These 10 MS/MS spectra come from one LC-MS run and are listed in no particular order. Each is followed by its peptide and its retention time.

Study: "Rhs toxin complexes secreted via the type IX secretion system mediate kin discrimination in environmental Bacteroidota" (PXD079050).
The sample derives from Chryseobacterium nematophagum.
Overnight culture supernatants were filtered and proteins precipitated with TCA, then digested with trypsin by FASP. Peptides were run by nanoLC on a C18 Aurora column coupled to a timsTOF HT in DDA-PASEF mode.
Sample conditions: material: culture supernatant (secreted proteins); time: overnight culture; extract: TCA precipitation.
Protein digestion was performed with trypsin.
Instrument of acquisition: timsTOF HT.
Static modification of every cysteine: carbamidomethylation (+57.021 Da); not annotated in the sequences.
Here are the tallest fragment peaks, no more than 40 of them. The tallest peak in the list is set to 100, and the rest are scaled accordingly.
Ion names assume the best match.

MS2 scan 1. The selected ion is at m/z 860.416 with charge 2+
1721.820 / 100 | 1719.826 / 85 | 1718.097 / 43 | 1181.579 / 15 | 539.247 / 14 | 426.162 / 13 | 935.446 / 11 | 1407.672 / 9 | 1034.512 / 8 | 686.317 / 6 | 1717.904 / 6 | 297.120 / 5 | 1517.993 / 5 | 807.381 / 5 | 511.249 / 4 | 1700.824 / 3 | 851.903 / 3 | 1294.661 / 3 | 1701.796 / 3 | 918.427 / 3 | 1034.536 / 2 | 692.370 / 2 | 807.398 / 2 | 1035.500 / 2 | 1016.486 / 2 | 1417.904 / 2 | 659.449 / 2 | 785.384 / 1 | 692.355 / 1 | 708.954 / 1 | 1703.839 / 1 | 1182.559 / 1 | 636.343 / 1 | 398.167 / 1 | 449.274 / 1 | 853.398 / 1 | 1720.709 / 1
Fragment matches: precursor at 1719.826, y10 at 1181.579, b5 at 539.247, b4 at 426.162, y8 at 935.446, y9 at 1034.512, b6 at 686.317, b3 at 297.120, y7 at 807.381, a5 at 511.249, precursor-NH3^2 at 851.903, y11 at 1294.661, y8-NH3 at 918.427, b7 at 785.384, y6 at 692.355, a4 at 398.167, y4 at 449.274
Suggested sequence: (-17.03)-QGQEIFVQDNESSKK
Match probability: 0.99
tR = 30.5 min

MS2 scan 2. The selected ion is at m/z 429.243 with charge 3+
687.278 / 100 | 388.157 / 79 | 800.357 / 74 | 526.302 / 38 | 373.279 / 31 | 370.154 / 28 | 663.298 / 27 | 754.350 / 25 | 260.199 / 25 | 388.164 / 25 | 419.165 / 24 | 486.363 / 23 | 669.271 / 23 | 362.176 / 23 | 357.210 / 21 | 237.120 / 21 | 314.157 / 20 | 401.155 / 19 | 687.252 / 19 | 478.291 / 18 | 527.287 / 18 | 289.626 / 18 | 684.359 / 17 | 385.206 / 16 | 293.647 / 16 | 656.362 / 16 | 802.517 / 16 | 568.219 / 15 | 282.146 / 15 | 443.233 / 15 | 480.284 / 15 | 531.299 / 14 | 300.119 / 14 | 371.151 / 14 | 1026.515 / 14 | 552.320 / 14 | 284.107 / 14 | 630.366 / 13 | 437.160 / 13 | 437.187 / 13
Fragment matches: b6 at 687.278, b7 at 800.357, y3 at 373.279, b3-H2O at 370.154, y2 at 260.199, b3 at 388.164, y4 at 486.363, b6-H2O at 669.271, PSD internal at 300.119, b9 at 1026.515
Suggested sequence: SYHPSDLIILK
Match probability: 0.98
tR = 38.3 min

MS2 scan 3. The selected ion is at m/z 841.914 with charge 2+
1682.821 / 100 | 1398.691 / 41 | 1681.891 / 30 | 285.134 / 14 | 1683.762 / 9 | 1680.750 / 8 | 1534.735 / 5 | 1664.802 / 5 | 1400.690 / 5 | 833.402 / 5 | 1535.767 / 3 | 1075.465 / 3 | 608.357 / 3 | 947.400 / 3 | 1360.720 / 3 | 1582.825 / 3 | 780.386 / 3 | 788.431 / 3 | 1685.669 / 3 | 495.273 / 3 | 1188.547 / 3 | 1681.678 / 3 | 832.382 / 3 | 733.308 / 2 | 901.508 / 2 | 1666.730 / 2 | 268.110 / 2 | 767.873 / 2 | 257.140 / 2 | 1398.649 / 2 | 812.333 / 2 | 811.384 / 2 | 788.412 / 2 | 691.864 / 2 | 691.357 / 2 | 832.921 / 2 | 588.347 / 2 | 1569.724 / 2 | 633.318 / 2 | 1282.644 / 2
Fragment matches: precursor at 1682.821, y12 at 1398.691, b2 at 285.134, precursor-NH3^2 at 833.402, y13 at 1535.767, y9 at 1075.465, b5 at 608.357, y8 at 947.400, b4 at 495.273, y10 at 1188.547, y7 at 832.382, y6 at 733.308, a2 at 257.140
Suggested sequence: FHPIIQDVEENADR
Match probability: 0.99
tR = 34.4 min

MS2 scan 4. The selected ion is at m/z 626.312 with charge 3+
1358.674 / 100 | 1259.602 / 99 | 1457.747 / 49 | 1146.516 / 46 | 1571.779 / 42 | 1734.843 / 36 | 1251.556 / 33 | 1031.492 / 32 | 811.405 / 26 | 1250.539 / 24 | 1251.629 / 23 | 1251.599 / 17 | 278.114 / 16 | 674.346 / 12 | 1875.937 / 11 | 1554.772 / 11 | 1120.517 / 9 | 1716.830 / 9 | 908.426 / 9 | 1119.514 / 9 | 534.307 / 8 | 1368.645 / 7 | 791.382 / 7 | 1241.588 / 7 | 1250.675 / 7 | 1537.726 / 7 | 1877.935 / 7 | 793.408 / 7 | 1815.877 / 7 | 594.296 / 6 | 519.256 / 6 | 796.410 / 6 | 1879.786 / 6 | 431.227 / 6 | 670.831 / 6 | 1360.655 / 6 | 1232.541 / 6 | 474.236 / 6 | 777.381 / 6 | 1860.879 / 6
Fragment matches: y12 at 1358.674, y11 at 1259.602, y13 at 1457.747, y10 at 1146.516, y14 at 1571.779, y15 at 1734.843, y9 at 1031.492, y7 at 811.405, YN internal at 278.114, y6 at 674.346, y15-H2O at 1716.830, y11-H2O at 1241.588, b5 at 519.256, y12-H2O^2 at 670.831, y14-H2O^2 at 777.381
Suggested sequence: AAYNVVLDGYHEQNGVK
Match probability: 0.99
tR = 32.7 min

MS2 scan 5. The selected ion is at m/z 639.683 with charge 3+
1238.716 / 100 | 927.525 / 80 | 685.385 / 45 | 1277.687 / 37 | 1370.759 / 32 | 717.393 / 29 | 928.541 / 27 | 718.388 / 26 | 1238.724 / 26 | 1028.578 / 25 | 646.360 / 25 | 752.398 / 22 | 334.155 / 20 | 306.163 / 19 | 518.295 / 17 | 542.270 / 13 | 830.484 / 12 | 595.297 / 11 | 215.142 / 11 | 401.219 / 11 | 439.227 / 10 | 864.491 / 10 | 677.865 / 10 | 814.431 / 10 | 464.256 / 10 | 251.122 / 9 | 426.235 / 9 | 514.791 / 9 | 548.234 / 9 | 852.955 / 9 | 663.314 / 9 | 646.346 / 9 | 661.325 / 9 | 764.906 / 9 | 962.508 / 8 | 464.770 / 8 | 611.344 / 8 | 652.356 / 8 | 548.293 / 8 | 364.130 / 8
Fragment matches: y11 at 1238.716, y8 at 927.525, y12^2 at 685.385, y6 at 717.393, y9 at 1028.578, WF internal at 334.155, WF-CO internal at 306.163, y4 at 518.295, y7 at 830.484, b2 at 215.142, b3 at 401.219, y9^2 at 514.791, y5 at 646.346, b5-H2O at 661.325, y11-NH3^2 at 611.344, b4 at 548.293
Suggested sequence: TLWFMPITPIAQENKK
Match probability: 0.99
tR = 54.7 min

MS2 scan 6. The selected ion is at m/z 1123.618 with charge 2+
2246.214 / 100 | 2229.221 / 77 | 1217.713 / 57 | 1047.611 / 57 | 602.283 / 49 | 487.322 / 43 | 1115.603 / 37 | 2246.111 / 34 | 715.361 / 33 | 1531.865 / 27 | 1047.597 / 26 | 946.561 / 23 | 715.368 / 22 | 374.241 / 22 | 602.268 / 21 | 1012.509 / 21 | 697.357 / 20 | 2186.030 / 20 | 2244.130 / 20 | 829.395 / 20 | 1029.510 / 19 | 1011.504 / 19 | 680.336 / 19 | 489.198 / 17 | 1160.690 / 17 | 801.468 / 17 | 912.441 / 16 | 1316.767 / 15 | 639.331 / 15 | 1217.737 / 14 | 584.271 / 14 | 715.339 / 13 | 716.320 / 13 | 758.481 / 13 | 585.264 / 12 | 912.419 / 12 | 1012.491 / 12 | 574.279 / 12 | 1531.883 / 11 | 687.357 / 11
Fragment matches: precursor at 2246.214, y13 at 1217.713, y11 at 1047.611, b6 at 602.283, y5 at 487.322, b7 at 715.361, y16 at 1531.865, y10 at 946.561, y4 at 374.241, b10-H2O isotope at 1012.509, b7-H2O at 697.357, b8 at 829.395, b10 at 1029.510, b10-H2O at 1011.504, b5 at 489.198, y12 at 1160.690, b9-H2O at 912.441, y14 at 1316.767, b6-H2O at 584.271, y8 at 758.481, b10-NH3 at 1012.491
Suggested sequence: SDASQLLNTVGLTTSTAVLGAVK
Match probability: 0.99
tR = 60.6 min

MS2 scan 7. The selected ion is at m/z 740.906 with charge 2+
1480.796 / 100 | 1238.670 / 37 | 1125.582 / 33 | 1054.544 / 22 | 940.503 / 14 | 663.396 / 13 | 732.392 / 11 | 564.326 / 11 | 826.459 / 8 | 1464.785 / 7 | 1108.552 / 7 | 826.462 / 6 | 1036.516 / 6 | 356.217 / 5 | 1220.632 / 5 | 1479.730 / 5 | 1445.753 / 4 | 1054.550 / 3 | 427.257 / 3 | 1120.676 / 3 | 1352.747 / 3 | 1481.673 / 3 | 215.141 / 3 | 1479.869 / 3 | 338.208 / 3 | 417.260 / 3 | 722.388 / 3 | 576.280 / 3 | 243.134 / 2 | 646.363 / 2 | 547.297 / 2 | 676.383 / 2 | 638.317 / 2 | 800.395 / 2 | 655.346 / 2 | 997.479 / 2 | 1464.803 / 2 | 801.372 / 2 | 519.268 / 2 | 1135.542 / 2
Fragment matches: precursor at 1480.796, y10 at 1238.670, y9 at 1125.582, y8 at 1054.544, y7 at 940.503, y5 at 663.396, precursor-NH3^2 at 732.392, y4 at 564.326, y6 at 826.459, y9-NH3 at 1108.552, b3 at 356.217, b4 at 427.257, a2 at 215.141, b3-H2O at 338.208, y3 at 417.260, b2 at 243.134, y5-NH3 at 646.363, y4-NH3 at 547.297, y11^2 at 676.383, b6-NH3 at 638.317, b7-H2O at 800.395, b6 at 655.346, b7-NH3 at 801.372, y8-NH3^2 at 519.268
Suggested sequence: EILANNYVFNRK
Match probability: 0.99
tR = 33.3 min

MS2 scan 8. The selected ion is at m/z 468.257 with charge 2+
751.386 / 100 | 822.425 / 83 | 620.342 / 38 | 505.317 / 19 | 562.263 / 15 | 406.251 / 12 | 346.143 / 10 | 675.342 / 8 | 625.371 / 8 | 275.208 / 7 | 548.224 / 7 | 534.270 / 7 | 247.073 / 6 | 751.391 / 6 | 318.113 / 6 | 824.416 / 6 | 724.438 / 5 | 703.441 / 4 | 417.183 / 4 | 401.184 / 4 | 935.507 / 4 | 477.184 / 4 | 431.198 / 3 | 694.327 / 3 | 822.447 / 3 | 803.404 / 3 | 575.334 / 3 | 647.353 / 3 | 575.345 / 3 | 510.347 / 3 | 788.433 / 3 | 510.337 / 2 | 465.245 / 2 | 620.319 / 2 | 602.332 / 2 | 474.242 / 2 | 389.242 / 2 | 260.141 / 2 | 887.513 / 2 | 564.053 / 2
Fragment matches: y6 at 751.386, y7 at 822.425, y5 at 620.342, y4 at 505.317, y3 at 406.251, MDV internal at 346.143, y2 at 275.208, MD internal at 247.073, AMD internal at 318.113, AMDV internal at 417.183, precursor at 935.507, MDVM internal at 477.184, b4 at 431.198, y5-H2O at 602.332, DVMK internal at 474.242, MK internal at 260.141
Suggested sequence: LAMDVMKK
Match probability: 0.99
tR = 25.4 min

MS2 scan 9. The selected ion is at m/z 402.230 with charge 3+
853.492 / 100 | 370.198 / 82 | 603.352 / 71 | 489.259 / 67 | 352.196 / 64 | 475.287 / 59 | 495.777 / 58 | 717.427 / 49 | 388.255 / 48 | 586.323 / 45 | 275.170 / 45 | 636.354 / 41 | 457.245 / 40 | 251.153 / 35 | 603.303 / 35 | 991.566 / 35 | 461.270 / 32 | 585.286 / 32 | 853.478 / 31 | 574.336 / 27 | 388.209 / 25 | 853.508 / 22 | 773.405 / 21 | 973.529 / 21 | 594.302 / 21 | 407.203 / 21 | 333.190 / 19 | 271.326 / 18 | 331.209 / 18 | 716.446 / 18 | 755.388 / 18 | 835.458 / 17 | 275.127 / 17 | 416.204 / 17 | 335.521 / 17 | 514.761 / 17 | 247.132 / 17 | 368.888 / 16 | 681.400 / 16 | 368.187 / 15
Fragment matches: y8 at 853.492, y6 at 603.352, b4 at 489.259, b3 at 352.196, y5 at 475.287, y9^2 at 495.777, y4 at 388.255, y6-NH3 at 586.323, y3 at 275.170, b8-NH3^2 at 457.245, IHH internal at 388.209, y9-NH3 at 973.529, HH internal at 275.127, HH-CO internal at 247.132
Suggested sequence: TIHHIQSLGAK
Match probability: 0.99
tR = 18.9 min

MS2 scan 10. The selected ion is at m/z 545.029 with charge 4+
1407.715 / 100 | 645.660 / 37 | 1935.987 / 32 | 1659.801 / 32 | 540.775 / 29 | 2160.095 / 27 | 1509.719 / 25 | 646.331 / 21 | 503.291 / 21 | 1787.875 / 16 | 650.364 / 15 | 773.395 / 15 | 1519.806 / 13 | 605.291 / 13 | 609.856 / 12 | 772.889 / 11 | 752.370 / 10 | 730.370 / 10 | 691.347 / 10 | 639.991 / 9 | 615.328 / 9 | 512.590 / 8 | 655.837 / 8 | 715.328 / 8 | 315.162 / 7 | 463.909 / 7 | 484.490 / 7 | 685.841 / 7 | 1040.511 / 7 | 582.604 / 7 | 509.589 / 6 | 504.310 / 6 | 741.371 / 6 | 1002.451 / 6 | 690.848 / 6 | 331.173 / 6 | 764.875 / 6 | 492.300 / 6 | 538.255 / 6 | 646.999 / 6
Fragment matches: y11 at 1407.715, y15^3 at 645.660, y13 at 1659.801, precursor-NH3^4 at 540.775, b12-H2O at 1509.719, y4 at 503.291, y14 at 1787.875, y5 at 650.364, y12^2 isotope at 773.395, y12^2 at 772.889, b6-H2O at 752.370, b11-NH3^2 at 691.347, y10^2 at 655.837, y8 at 1040.511, b11-H2O^2 at 690.848
Suggested sequence: ELFKDHPNRFNEFSLQR
Match probability: 0.99
tR = 34.4 min